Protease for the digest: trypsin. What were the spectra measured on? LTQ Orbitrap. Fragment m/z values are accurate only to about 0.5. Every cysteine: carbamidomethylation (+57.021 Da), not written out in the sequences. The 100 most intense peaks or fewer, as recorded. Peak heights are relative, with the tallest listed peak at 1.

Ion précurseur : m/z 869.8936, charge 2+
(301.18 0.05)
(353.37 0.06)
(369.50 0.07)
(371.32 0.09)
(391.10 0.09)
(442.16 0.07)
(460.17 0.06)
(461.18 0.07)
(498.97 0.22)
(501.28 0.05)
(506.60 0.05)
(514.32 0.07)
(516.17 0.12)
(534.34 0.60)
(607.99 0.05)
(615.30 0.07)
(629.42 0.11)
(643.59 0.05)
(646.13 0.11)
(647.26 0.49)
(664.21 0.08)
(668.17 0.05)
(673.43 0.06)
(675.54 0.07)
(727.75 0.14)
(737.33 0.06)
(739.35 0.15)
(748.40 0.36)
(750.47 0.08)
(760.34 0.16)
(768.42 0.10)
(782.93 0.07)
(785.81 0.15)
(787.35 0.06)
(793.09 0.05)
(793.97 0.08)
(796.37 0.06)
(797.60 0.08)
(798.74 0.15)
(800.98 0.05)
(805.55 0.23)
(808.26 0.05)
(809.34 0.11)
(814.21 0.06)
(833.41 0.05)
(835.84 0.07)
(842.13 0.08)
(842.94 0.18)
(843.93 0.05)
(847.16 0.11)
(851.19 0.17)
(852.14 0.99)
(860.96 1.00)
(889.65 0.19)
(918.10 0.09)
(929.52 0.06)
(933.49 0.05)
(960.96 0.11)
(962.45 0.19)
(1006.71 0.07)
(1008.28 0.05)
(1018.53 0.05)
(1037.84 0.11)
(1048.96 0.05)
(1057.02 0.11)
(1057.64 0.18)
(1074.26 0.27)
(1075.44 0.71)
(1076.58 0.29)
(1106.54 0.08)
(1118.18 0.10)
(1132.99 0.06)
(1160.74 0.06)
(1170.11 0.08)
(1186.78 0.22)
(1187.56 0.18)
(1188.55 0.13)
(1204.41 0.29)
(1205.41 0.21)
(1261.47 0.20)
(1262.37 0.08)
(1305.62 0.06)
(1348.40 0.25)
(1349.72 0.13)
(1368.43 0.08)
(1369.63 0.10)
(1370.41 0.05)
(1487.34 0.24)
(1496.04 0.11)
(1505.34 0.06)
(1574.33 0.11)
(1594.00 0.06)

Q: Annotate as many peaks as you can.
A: 534.34 y4, 647.26 y5 +I, 760.34 y6 +L, 1018.53 y8 +EE, 1075.44 y9 +G, 1204.41 y10 +E, 1261.47 y11 +G, 1348.40 y12 +S, 748.40 y13++ +F, 805.55 y14++ +N, 391.10 b3 +ENF, 664.21 b6 +SGE, 1368.43 b12, 516.17 y4-H2O, 460.17 b4-H2O, 461.18 b4-NH3, 646.13 b6-H2O, 1074.26 b10-H2O, 860.96 p-H2O++, 1076.58 y9 M+1, 1262.37 y11 M+1

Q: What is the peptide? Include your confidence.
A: ENFSGEGEELIYHSK
Est. probability: 99%
Alternative assignments: none

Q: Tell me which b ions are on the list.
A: b3, b6 and b12.

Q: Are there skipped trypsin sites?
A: It has none.

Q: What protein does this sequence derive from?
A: NADH dehydrogenase [ubiquinone] 1 alpha subcomplex subunit 12 (Os10g0579300, Q0IVC2), residues 121 to 135.

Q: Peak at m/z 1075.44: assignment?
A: m/z 1075.44 is assigned as y9, that is, the last 9 residues (GEELIYHSK), charge 1+.